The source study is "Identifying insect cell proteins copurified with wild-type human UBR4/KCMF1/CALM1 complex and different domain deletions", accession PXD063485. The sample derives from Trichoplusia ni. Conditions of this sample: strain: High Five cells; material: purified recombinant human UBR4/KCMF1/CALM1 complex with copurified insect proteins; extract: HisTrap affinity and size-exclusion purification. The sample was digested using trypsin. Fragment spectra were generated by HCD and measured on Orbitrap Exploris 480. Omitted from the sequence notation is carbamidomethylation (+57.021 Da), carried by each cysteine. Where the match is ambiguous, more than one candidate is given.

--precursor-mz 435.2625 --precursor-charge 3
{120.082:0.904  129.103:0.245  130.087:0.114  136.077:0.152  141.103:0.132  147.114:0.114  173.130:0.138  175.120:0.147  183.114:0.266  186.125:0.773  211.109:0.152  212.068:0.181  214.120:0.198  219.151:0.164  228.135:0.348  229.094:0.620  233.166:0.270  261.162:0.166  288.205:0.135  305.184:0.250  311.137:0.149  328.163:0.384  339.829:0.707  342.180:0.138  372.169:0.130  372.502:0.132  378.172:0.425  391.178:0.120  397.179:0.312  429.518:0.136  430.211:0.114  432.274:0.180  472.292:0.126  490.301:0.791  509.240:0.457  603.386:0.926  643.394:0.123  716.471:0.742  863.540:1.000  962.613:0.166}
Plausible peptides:
1) LNNVFIIGKGTK	very strong
Modifications: none | Formula: C60H102N16O16 | Monoisotopic mass: 1302.7660 Da | Precursor mass error: -0.2 ppm | Matched intensity: 68% | Bond coverage: 8 of 11 | Observed mass: 1302.766 Da | Order not shown by the fragments: L1-N2, G8-K9, G10-T11
Interpreted peaks:
{120.082:0.904(Imm-F)  129.103:0.245(y1-H2O)  130.087:0.114(y1-NH3)  136.077:0.152(unassigned)  141.103:0.132(unassigned)  147.114:0.114(y1)  173.130:0.138(unassigned)  175.120:0.147(unassigned)  183.114:0.266(unassigned)  186.125:0.773(internal GK)  211.109:0.152(b2-NH3)  212.068:0.181(unassigned)  214.120:0.198(internal NV)  219.151:0.164(unassigned)  228.135:0.348(b2)  229.094:0.620(internal NN)  233.166:0.270(internal FI-CO)  261.162:0.166(internal FI)  288.205:0.135(unassigned)  305.184:0.250(y3)  311.137:0.149(unassigned)  328.163:0.384(internal NNV)  339.829:0.707(unassigned)  342.180:0.138(b3)  372.169:0.130(unassigned)  372.502:0.132(unassigned)  378.172:0.425(unassigned)  391.178:0.120(unassigned)  397.179:0.312(unassigned)  429.518:0.136(unassigned)  430.211:0.114(unassigned)  432.274:0.180(y8^2+)  472.292:0.126(y5-H2O)  490.301:0.791(y5)  509.240:0.457(unassigned)  603.386:0.926(y6)  643.394:0.123(unassigned)  716.471:0.742(y7)  863.540:1.000(y8)  962.613:0.166(y9)}